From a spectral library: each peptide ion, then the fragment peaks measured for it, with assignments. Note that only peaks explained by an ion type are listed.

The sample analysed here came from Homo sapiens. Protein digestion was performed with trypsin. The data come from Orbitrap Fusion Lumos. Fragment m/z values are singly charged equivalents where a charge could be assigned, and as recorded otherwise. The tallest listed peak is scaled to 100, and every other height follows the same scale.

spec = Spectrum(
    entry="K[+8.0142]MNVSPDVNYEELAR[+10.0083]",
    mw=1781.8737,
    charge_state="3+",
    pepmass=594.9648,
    mzs=[136.0758,185.1274,213.0870,256.1646,369.2489,481.2687,498.2913,550.2912,568.3005,609.3222,627.3343,780.3807,790.3979,879.4490,887.4108,904.4403,993.4918,1003.5010,1198.5637],
    intensities=[35,8,11,9,17,15,57,7,22,7,75,100,70,42,8,47,43,7,9],
    assignment=["Imm-Y","y1","int. PD","y2","y3","b4","y4","b5-H2O","b5","y5-H2O","y5","b7","y6","b8","y7-NH3","y7","b9","y8","y10-NH3"]
)
Certainty: 0.99

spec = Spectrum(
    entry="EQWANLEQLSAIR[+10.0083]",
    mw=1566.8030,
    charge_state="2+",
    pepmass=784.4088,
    mzs=[159.0917,185.1273,200.1393,201.1237,228.1344,240.0981,241.0821,258.1086,258.1232,298.2116,369.2483,372.1668,426.1774,444.1878,456.2808,497.2158,515.2253,569.3643,612.2449,655.8589,697.4247,724.3416,725.3319,808.4554,809.4471,826.4672,939.5507,1036.5679,1053.5938,1107.6062,1124.6301,1252.6074,1293.6821,1310.7095],
    intensities=[33,12,23,3,12,22,4,34,4,9,14,8,31,8,20,8,6,17,3,7,32,13,4,4,3,71,43,7,100,5,97,9,12,99],
    assignment=["Imm-W","y1","int. NL-CO","int. LS","int. NL","b2-H2O","b2-NH3","b2","int. WA","y2","y3","int. WAN","b3-H2O","b3","y4","b4-H2O","b4","y5","b5-NH3","y11++","y6","b6-H2O","b6-NH3","y7-H2O","y7-NH3","y7","y8","y9-NH3","y9","y10-NH3","y10","b11-H2O","y11-NH3","y11"]
)
Certainty: 0.99

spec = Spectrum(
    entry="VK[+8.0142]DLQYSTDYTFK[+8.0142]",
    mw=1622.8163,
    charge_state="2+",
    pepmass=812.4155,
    mzs=[137.1163,236.1846,302.1954,566.3073,869.4150,1032.4777,1058.5254,1160.5367,1273.6206,1388.6475,1524.7570,1623.8463],
    intensities=[5,1,1,2,3,6,1,3,2,9,4,100],
    assignment=["y1-H2O","b2","y2","y4","y7","y8","b9","y9","y10","y11","y12","prec"]
)
Certainty: 0.99